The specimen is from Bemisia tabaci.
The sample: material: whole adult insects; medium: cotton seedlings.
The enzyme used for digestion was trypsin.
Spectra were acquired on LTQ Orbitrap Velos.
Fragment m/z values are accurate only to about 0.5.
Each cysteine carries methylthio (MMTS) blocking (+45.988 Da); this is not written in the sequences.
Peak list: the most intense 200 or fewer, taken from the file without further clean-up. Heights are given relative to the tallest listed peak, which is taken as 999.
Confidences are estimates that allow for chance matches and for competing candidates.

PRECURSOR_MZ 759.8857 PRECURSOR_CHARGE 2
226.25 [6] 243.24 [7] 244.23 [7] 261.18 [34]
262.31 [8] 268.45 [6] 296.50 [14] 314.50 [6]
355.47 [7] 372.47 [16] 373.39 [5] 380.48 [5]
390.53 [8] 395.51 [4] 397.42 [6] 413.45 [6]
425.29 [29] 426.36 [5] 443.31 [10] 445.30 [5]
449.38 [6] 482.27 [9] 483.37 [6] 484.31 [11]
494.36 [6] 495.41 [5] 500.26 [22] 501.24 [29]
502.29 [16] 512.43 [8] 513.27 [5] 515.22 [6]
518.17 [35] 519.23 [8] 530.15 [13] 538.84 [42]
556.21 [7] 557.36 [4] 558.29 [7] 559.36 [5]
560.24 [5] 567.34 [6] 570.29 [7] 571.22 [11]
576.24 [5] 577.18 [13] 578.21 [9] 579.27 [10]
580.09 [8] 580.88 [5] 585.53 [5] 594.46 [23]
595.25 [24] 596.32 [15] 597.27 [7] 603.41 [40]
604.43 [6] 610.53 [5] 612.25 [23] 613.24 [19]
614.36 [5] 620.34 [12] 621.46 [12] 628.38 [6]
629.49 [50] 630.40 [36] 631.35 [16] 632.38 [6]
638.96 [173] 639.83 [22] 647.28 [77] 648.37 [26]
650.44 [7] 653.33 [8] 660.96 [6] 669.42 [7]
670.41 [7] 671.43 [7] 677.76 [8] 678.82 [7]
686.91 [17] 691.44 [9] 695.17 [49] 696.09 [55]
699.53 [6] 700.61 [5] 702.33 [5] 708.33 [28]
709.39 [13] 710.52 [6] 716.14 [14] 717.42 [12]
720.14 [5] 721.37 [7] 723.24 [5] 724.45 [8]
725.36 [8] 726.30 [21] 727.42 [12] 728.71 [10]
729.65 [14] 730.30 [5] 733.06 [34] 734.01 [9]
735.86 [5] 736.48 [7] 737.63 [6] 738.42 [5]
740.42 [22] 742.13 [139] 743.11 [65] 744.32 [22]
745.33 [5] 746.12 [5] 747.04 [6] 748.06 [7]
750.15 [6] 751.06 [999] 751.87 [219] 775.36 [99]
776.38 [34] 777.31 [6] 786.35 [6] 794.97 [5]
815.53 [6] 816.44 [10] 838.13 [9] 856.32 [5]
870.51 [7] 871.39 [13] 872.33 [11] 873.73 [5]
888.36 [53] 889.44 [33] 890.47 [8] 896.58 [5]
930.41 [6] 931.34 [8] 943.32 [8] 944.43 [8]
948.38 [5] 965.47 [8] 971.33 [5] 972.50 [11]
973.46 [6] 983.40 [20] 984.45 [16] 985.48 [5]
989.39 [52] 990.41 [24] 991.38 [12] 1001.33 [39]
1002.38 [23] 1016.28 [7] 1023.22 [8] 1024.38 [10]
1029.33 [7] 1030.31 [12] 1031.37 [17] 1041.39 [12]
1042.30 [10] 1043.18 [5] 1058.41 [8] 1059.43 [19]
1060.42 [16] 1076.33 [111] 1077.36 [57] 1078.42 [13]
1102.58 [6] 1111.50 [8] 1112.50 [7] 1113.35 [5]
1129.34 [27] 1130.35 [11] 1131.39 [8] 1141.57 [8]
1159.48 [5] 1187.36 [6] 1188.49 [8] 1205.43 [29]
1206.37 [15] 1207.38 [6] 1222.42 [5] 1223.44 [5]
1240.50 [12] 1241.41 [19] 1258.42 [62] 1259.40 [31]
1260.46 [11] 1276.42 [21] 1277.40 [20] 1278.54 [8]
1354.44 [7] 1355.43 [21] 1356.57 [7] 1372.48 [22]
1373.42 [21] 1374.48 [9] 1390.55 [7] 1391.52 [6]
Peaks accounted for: 261.18 y2 +NK; 518.17 y4 +QE; 647.28 y5 +E; 775.36 y6 +K; 888.36 y7 +L; 989.39 y8 +T; 1076.33 y9 +S; 538.84 y9^2+; 1205.43 y10 +E; 1276.42 y11 +A; 638.96 y11^2+; 1001.33 b9; 1129.34 b10 +Q; 1372.48 b12 +EN; 500.26 y4-18; 425.29 b4-18; 726.30 b7-18; 1355.43 b12-17; 751.06 precursor-18^2+; 426.36 b4-18 iso1; 519.23 y4 iso1; 648.37 y5 iso1; 727.42 b7-18 iso1; 776.38 y6 iso1; 889.44 y7 iso1; 990.41 y8 iso1; 1002.38 b9 iso1; 1077.36 y9 iso1; 1130.35 b10 iso1; 1206.37 y10 iso1; 1277.40 y11 iso1; 1356.57 b12-17 iso1; 1373.42 b12 iso1
Call: ELAESTLKEQENK - very strong, 99%
PTMs: none | Molecular formula: C63H107N17O26 | Share of listed intensity explained: 50% | Protein match: peptide-methionine (S)-S-oxide reductase (BEMITA_LOCUS7584, A0A9P0AB00) | Location: 128-140 | Stretches of unproven order: E1-L2